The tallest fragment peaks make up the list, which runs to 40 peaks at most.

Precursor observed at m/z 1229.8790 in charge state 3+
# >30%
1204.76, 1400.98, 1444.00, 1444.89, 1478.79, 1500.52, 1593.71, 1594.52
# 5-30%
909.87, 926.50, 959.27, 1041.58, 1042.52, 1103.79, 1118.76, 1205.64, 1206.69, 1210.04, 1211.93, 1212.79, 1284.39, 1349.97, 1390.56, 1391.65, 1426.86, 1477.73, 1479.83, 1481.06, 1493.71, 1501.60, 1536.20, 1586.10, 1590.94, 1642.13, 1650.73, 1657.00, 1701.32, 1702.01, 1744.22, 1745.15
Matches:
- NSSTIDALSTMVM[+15.9949]EGSMVKVISWYDNESGYSNR (toss-up, 55%)
- NSSTIDALSTMVMEGSM[+15.9949]VKVISWYDNESGYSNR (long shot, 30%)
- NSSTIDALSTM[+15.9949]VMEGSMVKVISWYDNESGYSNR (long shot, 15%)
Too few site-determining ions to place the modification firmly.
Source protein: Glyceraldehyde-3-phosphate dehydrogenase 1 (gapA, P09124); Residues: 290-322
Fragment matches (first sequence): 926.50 -> y(8), 1041.58 -> y(9), 1204.76 -> y(10), 1390.56 -> y(11), 1477.73 -> y(12), 1590.94 -> y(13), 959.27 -> y(16)++, 1284.39 -> y(22)++, 1349.97 -> y(23)++, 1444.00 -> y(25)++, 1500.52 -> y(26)++, 1536.20 -> y(27)++, 1593.71 -> y(28)++, 1744.22 -> y(31)++, 1657.00 -> b(30)++, 1478.79 -> b(14)-H2O, 1042.52 -> y(9) isotope, 1205.64 -> y(10) isotope, 1391.65 -> y(11) isotope, 1479.83 -> b(14)-H2O isotope

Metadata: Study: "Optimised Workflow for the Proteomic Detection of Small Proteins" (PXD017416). This sample is of Bacillus subtilis subsp. subtilis str. 168 origin. Conditions of this sample: strain: 168 trp+; material: cells (intracellular proteins); extract: Arg-C digest; method: LTQ Orbitrap Elite, CID. Tandem mass spectra were obtained by CID. Fragments were measured at unit resolution, so match them within 0.5 m/z.